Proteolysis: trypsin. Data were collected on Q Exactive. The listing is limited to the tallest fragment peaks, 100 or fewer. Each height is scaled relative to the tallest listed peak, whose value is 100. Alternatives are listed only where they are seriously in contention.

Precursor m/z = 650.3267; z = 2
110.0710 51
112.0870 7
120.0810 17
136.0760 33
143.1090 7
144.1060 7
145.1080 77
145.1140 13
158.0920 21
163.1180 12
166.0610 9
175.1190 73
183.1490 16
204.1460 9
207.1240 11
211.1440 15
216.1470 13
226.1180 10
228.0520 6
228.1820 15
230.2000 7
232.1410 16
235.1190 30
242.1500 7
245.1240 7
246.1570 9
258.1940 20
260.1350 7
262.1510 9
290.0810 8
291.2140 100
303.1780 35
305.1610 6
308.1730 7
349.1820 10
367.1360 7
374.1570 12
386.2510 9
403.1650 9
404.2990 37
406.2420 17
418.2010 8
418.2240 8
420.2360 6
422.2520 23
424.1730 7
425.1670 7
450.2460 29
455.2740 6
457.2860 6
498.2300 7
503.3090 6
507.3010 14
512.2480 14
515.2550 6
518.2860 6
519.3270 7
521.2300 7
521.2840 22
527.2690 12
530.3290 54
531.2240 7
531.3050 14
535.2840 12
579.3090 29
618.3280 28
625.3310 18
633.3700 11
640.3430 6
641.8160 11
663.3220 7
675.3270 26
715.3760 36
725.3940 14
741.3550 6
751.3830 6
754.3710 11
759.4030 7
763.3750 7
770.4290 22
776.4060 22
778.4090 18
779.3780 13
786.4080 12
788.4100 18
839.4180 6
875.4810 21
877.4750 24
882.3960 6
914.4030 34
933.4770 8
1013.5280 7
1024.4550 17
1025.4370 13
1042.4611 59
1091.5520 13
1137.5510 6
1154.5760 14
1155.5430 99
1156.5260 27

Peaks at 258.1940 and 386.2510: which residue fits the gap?
Difference 128.0570, in line with glutamine (Q) (residue mass 128.0586).

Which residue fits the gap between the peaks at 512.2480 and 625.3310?
A difference of 113.0830 is observed; it matches leucine or isoleucine (L/I), residue mass 113.0841.

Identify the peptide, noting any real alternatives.
(+144.10)-LQC(+57.02)ELYSSR - high

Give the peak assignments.
112.09 [immonium R-NH3], 136.08 [immonium Y], 145.11 [intact tag], 158.09 [y1-NH3], 175.12 [y1], 230.20 [a1], 245.12 [y2-NH3], 258.19 [b1], 262.15 [y2], 349.18 [y3], 386.25 [b2], 403.17 [internal-C(+57.02)EL], 512.25 [y4], 518.29 [a3], 531.22 [internal-QC(+57.02)EL], 625.33 [y5], 641.82 [prec-NH3²⁺], 675.33 [b4], 754.37 [y6], 788.41 [b5], 914.40 [y7], 1024.46 [y8-H2O], 1025.44 [y8-NH3], 1042.46 [y8]